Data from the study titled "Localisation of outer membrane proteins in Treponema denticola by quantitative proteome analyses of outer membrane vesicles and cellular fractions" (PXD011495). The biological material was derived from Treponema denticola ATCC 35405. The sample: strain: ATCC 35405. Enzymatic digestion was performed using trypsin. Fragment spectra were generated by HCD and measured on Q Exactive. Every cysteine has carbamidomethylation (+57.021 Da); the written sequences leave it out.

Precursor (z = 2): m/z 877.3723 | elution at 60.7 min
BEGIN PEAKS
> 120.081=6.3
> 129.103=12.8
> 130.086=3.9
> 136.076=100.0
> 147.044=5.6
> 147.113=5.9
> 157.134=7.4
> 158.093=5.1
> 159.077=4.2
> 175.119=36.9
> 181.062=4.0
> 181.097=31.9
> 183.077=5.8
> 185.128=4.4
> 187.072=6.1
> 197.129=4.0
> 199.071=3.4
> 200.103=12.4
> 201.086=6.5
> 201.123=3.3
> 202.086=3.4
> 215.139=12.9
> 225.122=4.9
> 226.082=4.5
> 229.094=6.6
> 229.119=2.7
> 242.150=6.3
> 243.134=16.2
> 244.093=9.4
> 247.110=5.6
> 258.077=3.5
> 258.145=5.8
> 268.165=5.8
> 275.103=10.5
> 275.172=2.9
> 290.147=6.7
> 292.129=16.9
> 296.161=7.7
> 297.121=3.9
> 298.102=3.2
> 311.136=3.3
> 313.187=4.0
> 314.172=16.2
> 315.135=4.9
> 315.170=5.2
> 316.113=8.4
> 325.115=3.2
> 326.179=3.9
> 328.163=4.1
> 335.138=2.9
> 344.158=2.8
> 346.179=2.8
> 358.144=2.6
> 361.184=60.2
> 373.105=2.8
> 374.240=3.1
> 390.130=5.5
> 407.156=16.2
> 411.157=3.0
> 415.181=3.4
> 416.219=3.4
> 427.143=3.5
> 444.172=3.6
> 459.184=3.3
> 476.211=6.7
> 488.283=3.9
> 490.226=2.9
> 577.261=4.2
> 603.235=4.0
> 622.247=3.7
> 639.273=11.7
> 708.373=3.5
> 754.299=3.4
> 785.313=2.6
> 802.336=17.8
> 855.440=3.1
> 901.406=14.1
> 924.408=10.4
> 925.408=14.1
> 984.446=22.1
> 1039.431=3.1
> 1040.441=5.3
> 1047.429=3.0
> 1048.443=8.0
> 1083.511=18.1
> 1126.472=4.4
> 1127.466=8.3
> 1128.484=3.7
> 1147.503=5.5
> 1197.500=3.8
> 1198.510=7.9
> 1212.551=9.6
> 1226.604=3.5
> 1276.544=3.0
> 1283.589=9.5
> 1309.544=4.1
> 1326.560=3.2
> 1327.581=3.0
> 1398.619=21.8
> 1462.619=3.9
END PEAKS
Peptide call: YQDAEVM[Oxidation]VYYDGER
Chance of being right: 0.99
PTMs: oxidation on M7 | Theoretical neutral mass: 1752.7301 Da | Precursor mass error: -0.0 ppm | Organism: Treponema denticola | Precursor neutral mass: 1752.730 Da
Ion assignments: y1 = 175.119, y3 = 361.184, y4 = 476.211, y5 = 639.273, y6 = 802.336, y7 = 901.406, y8 = 1048.443, y9 = 1147.503, y10 = 1276.544, y12 = 1462.619, b2 = 292.129, b3 = 407.156, y1-NH3 = 158.093, y3-NH3 = 344.158, y4-NH3 = 459.184, y5-NH3 = 622.247, y6-NH3 = 785.313, y8-CH4SO = 984.446, y9-CH4SO = 1083.511, y10-CH4SO = 1212.551, y11-CH4SO = 1283.589, y12-CH4SO = 1398.619, b2-NH3 = 275.103, b3-NH3 = 390.130, internal DAE-H2O = 298.102, internal DAE = 316.113, internal VM[Oxidation]V = 346.179, internal DAEV = 415.181, internal QDAE = 444.172, immonium Y = 136.076